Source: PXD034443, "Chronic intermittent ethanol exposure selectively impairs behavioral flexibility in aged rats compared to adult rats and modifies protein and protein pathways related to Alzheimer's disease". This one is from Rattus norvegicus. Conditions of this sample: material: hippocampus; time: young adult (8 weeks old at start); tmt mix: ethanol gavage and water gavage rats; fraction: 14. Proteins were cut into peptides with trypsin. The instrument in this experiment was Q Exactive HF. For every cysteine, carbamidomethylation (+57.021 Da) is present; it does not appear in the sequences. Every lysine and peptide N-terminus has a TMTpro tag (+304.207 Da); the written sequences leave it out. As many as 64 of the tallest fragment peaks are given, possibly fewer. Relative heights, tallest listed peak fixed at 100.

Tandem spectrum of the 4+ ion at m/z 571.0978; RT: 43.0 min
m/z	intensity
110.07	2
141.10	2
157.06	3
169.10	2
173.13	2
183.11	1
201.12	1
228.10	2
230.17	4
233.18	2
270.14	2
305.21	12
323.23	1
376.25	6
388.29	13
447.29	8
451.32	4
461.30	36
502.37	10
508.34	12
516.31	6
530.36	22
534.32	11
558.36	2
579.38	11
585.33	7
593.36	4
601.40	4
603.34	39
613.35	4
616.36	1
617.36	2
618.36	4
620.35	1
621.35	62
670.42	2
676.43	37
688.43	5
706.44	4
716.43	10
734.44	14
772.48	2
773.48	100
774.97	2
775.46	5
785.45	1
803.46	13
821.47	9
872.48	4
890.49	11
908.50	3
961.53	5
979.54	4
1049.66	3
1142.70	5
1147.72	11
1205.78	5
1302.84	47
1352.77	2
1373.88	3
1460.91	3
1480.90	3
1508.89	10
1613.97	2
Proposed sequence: AASSISSAPKPPAGK (prob. 99%)
Modified residues: only the fixed ones; Theoretical neutral mass: 2280.3623 Da; Precursor error: -0.1 ppm; Protein match: Microtubule-associated protein (Map4, A0A8I6ART8); Location: 2027-2041
Matched peaks:
y1 +K	451.32
y2 +G	508.34
y3 +A	579.38
y4 +P	676.43
y5 +P	773.48
y6 +K	1205.78
y7 +P	1302.84
y8 +A	1373.88
y9 +S	1460.91
b1 +A	376.25
b2 +A	447.29
b3 +S	534.32
b4 +S	621.35
b5 +I	734.44
b6 +S	821.47
b7 +S	908.50
b8 +A	979.54
b10 +PK	1508.89
b3-H2O	516.31
b4-H2O	603.34
b5-H2O	716.43
b6-H2O	803.46
b7-H2O	890.49
b8-H2O	961.53
a4	593.36
a5	706.44
a10	1480.90
internal AP-CO	141.10
internal AP	169.10
internal SI-CO	173.13
internal SI-H2O	183.11
internal SI	201.12
internal PK-CO	502.37
internal PK	530.36
internal APK	601.40
internal SAPK	688.43
whole tag	305.21